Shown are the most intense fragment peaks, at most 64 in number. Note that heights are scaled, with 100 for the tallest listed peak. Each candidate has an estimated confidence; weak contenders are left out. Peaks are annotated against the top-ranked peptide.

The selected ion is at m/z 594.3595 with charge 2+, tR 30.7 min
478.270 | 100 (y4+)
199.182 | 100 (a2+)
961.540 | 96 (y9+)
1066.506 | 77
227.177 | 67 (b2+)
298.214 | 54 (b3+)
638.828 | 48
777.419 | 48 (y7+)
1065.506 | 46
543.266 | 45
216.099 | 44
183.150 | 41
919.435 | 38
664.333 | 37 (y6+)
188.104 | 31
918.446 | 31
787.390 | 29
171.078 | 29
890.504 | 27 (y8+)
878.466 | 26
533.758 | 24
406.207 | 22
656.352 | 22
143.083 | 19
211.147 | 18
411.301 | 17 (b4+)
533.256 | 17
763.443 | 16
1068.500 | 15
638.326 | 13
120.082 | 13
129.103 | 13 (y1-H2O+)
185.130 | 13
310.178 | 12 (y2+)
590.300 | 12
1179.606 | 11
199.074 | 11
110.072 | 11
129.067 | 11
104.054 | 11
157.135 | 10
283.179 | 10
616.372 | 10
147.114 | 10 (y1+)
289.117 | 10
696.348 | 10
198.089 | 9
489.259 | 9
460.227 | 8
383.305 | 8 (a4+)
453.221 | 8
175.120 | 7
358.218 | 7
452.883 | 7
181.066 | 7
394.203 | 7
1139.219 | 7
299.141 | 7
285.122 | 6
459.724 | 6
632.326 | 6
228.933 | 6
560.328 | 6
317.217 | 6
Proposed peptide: IIALLADPAYK, 0.99
Calculated monoisotopic mass: 1186.6962 Da; Mass error: +7.0 ppm; Bond coverage: 7 of 10; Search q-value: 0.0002; Protein match: Toluene tolerance protein (C3Y92_11065, A0A4P6HKH8); Position in protein: 38-48; Precursor neutral mass: 1186.704 Da; Order not fixed by the main ion series: A6-D7, P8-A9
Apparently also in the isolation window: NTSSNPIFMMIHSGSR, 3+, precursor 593.62. Ions: 175.120 = y1+; 216.099 = b2+; 406.207 = y4+; 543.266 = y5+; 656.352 = y6+; 787.390 = y7+; 1065.506 = y9+

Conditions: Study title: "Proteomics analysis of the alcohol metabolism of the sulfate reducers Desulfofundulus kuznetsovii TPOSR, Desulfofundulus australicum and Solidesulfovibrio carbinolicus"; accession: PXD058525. Sample conditions: material: cells; genotype: wild type; treatment: electron donor: ethanol; dose: 20 mM; medium: sulfate basal medium with cobalt and vitamin B12; time: mid-exponential phase. The digest was prepared with trypsin. How were the spectra acquired? On Orbitrap Exploris 480, using HCD.